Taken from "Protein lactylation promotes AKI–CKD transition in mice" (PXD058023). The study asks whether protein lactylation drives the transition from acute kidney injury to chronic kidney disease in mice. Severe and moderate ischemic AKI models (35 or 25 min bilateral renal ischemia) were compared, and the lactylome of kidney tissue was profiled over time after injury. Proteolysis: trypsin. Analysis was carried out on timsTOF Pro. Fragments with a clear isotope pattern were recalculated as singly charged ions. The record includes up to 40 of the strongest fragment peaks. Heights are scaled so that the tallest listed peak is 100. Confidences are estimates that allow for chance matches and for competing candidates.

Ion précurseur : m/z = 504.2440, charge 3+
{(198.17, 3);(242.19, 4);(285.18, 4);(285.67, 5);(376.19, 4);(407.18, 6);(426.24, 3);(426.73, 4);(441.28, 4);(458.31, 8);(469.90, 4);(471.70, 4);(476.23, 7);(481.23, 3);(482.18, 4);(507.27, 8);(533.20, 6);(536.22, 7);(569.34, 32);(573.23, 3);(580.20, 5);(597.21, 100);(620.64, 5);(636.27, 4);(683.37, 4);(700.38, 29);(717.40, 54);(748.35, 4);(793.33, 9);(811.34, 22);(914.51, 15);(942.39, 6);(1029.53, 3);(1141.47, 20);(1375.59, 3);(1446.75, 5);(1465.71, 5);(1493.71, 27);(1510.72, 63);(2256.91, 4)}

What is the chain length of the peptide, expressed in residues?
11 residues in total.

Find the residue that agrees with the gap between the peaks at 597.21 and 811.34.
It works out to 214.13, which fits lysine (K) with hydroxyisobutyrylation (residue mass 214.13).

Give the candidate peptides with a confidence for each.
KLQAQMK(hib)DC(cam)M(ox)R
P(correct): 0.90
Alternative assignments: nothing close

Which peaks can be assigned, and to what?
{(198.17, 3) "n/a";(242.19, 4) "b2";(285.18, 4) "b5++";(285.67, 5) "n/a";(376.19, 4) "n/a";(407.18, 6) "n/a";(426.24, 3) "n/a";(426.73, 4) "n/a";(441.28, 4) "b4";(458.31, 8) "n/a";(469.90, 4) "n/a";(471.70, 4) "y6++";(476.23, 7) "n/a";(481.23, 3) "n/a";(482.18, 4) "y3";(507.27, 8) "n/a";(533.20, 6) "n/a";(536.22, 7) "n/a";(569.34, 32) "b5";(573.23, 3) "n/a";(580.20, 5) "n/a";(597.21, 100) "y4";(620.64, 5) "n/a";(636.27, 4) "n/a";(683.37, 4) "n/a";(700.38, 29) "b6";(717.40, 54) "n/a";(748.35, 4) "n/a";(793.33, 9) "y5-H2O";(811.34, 22) "y5";(914.51, 15) "b7";(942.39, 6) "y6";(1029.53, 3) "b8";(1141.47, 20) "y8";(1375.59, 3) "n/a";(1446.75, 5) "n/a";(1465.71, 5) "n/a";(1493.71, 27) "n/a";(1510.72, 63) "parent";(2256.91, 4) "n/a"}

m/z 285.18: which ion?
m/z: 285.18 | Ion: b5++ | Description: the first 5 residues (KLQAQ), charge 2+

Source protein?
Myosin-9 (Myh9, Q8VDD5), residues 1642 to 1652.

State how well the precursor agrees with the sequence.
We calculate m/z 504.2440, so the error is 0.0 ppm.